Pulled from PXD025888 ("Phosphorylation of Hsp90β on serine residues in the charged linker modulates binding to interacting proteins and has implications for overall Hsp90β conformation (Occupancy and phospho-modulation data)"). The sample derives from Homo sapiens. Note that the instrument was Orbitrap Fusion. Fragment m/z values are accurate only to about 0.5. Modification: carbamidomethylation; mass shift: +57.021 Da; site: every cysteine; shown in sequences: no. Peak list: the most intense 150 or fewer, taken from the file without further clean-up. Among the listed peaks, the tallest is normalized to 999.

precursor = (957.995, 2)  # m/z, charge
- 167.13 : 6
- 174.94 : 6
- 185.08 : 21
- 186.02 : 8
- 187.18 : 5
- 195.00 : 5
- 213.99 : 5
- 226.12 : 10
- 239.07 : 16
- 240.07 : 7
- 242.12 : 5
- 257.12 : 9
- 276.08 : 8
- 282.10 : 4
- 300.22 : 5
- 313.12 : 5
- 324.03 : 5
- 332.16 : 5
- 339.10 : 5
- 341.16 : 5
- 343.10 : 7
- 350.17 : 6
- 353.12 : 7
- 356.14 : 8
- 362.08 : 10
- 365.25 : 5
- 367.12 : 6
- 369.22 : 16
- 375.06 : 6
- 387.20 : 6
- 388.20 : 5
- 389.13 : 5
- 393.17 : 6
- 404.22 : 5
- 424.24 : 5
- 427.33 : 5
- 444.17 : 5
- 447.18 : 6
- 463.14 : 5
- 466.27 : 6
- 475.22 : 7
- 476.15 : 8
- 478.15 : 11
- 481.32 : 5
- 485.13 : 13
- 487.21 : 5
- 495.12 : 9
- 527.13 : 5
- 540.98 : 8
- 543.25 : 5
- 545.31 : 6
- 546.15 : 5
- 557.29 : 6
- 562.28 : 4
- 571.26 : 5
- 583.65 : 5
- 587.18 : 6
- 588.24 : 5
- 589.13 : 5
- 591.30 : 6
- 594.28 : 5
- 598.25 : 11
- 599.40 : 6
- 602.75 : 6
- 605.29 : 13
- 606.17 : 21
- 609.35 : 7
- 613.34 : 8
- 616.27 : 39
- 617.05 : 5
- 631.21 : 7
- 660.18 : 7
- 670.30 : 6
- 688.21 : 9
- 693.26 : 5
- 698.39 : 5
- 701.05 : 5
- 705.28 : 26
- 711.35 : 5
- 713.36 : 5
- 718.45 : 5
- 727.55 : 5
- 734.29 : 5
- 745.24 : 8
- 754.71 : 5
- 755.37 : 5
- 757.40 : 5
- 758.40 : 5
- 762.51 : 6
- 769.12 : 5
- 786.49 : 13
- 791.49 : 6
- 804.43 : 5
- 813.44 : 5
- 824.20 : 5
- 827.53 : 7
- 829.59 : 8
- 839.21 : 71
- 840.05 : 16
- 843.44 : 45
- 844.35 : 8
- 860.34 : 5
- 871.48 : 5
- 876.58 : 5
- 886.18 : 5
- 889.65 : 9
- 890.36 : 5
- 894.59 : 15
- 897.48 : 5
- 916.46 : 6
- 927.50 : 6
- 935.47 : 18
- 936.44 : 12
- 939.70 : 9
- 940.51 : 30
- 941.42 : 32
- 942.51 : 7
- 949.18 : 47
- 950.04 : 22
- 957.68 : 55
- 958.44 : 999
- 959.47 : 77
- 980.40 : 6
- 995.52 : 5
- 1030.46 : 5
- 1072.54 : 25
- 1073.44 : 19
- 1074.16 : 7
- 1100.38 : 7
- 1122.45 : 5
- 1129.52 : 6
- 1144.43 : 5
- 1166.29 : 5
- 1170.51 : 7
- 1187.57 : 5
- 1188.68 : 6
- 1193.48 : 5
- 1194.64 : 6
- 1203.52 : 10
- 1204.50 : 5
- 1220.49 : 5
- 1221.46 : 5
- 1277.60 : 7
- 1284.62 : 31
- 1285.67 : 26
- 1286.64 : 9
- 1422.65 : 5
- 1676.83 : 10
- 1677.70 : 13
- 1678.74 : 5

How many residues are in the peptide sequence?
It has 17 residues.

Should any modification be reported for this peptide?
Yes. Mods: a heavy SILAC label on R17.

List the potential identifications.
HTPASHPDHPLLQDALR[Label:13C(6)15N(4)]
Match probability: 0.99

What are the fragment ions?
ion	m/z
y1-H2O	167.13
y1	185.08
b2	239.07
y3	369.22
b4-H2O	389.13
b5-H2O	476.15
b6-H2O	613.34
b6	631.21
y15^2	839.21
b8	843.44
b8+i	844.35
y16^2	889.65
y8	935.47
y8+i	936.44
parent-H2O^2	949.18
b9	980.40
y9	1072.54
y9+i	1073.44
y10	1187.57
y11	1284.62
y15	1676.83
y15+i	1677.70

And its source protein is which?
Breakpoint cluster region protein (BCR, P11274), residues 663 to 679.

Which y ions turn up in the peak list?
y1, y3, y8, y9, y10, y11, y15 and y16.